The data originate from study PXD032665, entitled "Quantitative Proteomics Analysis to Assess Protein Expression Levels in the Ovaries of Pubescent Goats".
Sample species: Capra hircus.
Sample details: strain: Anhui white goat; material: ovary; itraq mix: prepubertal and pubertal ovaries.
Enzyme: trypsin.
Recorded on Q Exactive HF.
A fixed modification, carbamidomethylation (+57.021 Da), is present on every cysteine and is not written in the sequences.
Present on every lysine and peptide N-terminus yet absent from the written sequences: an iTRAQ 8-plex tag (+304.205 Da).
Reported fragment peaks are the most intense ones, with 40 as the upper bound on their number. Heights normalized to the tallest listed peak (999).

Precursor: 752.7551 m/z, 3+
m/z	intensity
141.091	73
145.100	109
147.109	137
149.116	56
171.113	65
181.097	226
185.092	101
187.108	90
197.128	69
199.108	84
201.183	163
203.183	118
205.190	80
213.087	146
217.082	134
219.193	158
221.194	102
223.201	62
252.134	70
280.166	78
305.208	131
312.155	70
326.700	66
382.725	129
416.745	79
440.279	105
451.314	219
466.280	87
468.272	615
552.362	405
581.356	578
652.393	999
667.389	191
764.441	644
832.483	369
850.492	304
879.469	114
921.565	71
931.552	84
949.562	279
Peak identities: 451.314 y1+ | 552.362 y2+ | 667.389 y3+ | 764.441 y4+ | 382.725 y4++ | 879.469 y5+ | 468.272 b1+ | 581.356 b2+ | 652.393 b3+ | 850.492 b5+ | 949.562 b6+ | 832.483 b5-H2O+ | 931.552 b6-H2O+ | 440.279 a1+ | 921.565 a6+ | 171.113 int(PT-CO) | 181.097 int(PT-H2O) | 185.092 int(DP-CO) | 199.108 int(PT) | 213.087 int(DP) | 217.082 int(TD) | 312.155 int(VDP) | 305.208 tag ion
Suggested sequence: YIAPTVLTDVDPDTK
P(correct): 0.99
Modified residues: only the fixed ones
Matched intensity: 79%
Bonds covered: 10 of 14
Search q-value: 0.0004
Residues the ladder does not order: P4-T5, L7-V10